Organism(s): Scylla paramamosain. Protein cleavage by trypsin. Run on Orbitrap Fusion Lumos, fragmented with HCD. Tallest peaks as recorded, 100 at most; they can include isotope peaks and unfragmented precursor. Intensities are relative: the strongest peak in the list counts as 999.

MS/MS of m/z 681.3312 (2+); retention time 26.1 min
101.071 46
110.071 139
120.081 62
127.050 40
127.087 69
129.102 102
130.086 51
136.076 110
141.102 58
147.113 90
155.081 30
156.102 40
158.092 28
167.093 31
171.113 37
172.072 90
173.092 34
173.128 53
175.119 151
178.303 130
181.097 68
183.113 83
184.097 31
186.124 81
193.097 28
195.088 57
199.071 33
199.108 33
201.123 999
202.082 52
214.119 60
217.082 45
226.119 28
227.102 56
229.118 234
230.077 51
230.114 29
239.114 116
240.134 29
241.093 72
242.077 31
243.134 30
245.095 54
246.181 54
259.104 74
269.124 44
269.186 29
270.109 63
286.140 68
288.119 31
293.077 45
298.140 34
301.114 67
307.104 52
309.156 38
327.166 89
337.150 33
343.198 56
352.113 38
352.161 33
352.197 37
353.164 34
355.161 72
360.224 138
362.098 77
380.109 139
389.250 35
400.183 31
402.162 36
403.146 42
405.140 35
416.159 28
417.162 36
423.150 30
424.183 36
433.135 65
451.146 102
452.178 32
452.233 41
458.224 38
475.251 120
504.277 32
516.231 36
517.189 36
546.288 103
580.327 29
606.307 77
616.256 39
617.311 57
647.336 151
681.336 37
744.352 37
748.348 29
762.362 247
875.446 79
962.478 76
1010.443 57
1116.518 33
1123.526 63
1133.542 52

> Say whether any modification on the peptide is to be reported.
No modifications to list.

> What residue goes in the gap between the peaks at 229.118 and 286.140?
The step is 57.022; glycine (G) has residue mass 57.021 and matches it.

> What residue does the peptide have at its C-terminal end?
Lysine, K.

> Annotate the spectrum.
y1 = 147.113; y2 = 246.181; y3 = 360.224; y4 = 475.251; y5 = 546.288; y6 = 647.336; y7 = 762.362; y8 = 875.446; y9 = 962.478; y11 = 1133.542; b2 = 229.118; b3 = 286.140; b4 = 400.183; y1-H2O = 129.102; y1-NH3 = 130.086; y3-NH3 = 343.198; y4-NH3 = 458.224; y7-H2O = 744.352; y11-NH3 = 1116.518; a2 = 201.123; internal GNS-H2O = 241.093; internal GNS = 259.104; internal DTA-H2O = 270.109; internal DTA = 288.119; internal ADN = 301.114; internal TADN = 402.162; internal DTAD = 403.146

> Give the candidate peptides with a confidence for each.
#1 DLGNSLDTADNVK (very strong)

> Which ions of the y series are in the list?
y1, y2, y3, y4, y5, y6, y7, y8, y9 and y11.